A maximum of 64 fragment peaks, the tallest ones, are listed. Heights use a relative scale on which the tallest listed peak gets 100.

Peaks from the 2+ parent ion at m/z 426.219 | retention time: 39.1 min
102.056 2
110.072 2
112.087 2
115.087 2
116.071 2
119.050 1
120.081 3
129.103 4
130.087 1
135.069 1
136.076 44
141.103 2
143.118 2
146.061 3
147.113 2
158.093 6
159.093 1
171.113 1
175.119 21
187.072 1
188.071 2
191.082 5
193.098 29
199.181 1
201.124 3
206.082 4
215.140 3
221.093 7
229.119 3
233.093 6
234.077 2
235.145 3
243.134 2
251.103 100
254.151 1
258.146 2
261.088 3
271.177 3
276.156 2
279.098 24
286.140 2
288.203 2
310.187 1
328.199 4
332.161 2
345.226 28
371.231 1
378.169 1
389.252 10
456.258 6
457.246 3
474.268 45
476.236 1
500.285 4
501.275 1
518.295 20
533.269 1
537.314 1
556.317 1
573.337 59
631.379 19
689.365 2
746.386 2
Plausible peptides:
1) DYVEGLR	99%
Modified residues: none
Cleavages seen: 5 of 6
Source protein: Myosin light polypeptide 6 (MYL6, P60660)
Order taken from the database: D1-Y2
Ions assigned: y(1) (175.119), y(2) (288.203), y(3) (345.226), y(4) (474.268), y(5) (573.337), b(2) (279.098), b(3) (378.169), y(1)-NH3 (158.093), y(2)-NH3 (271.177), y(3)-NH3 (328.199), y(4)-H2O (456.258), y(4)-NH3 (457.246), b(2)-H2O (261.088), a(2) (251.103), int GL-CO (143.118), int GL (171.113), int EG (187.072), int VE-CO (201.124), int VE (229.119), int VEG (286.140), immonium E (102.056), immonium R-NH3 (112.087), immonium Y (136.076)

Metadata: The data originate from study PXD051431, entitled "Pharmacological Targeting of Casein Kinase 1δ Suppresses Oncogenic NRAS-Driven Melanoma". This sample is of Homo sapiens origin. Sample details: strain: SK-MEL-103; material: cells; treatment: bait: FLAG-S-NRAS Q61R; extract: tandem affinity purification (anti-FLAG then S-protein). Enzyme used for proteolysis: trypsin. Recorded with HCD fragmentation (instrument: Q Exactive).